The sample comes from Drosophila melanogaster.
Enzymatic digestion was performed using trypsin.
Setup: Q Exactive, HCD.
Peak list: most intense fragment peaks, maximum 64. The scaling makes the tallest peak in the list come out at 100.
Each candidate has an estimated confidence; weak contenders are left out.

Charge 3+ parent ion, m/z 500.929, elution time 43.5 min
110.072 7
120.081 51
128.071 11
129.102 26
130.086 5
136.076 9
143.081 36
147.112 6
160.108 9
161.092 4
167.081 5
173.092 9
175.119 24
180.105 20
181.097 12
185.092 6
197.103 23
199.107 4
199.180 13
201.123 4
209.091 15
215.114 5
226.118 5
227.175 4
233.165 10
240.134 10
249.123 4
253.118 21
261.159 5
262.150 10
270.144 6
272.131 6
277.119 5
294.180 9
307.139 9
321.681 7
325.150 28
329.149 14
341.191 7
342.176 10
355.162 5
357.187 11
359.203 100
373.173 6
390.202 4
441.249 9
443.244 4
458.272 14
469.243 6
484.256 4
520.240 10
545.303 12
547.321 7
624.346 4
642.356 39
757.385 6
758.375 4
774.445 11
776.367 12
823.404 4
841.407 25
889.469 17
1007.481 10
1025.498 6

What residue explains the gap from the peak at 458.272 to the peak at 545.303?
The spacing comes out at 87.031. That corresponds to serine (S), residue mass 87.032.

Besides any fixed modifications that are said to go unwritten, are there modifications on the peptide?
None to report.

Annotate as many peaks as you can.
mz,ion
120.081,Imm-F
167.081,internal-PS-H2O
175.119,y1+
180.105,y3++
185.092,internal-PS
199.107,a2+
209.091,b2-H2O+
233.165,internal-LF-CO
249.123,internal-FE-CO
261.159,internal-LF
262.150,y2+
277.119,internal-FE
321.681,y6++
341.191,y3-H2O+
342.176,y3-NH3+
355.162,internal-EKD-H2O
359.203,y3+
373.173,internal-EKD
390.202,internal-LFE
441.249,y4-NH3+
443.244,y8++
458.272,y4+
469.243,b4-H2O+
520.240,internal-FEKD
545.303,y5+
624.346,y6-H2O+
642.356,y6+
757.385,y7+
841.407,b7-H2O+
1025.498,b9-H2O+

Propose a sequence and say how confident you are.
EPLFEKDPSVPSR
Posterior probability: 0.99
Lower-ranked matches: none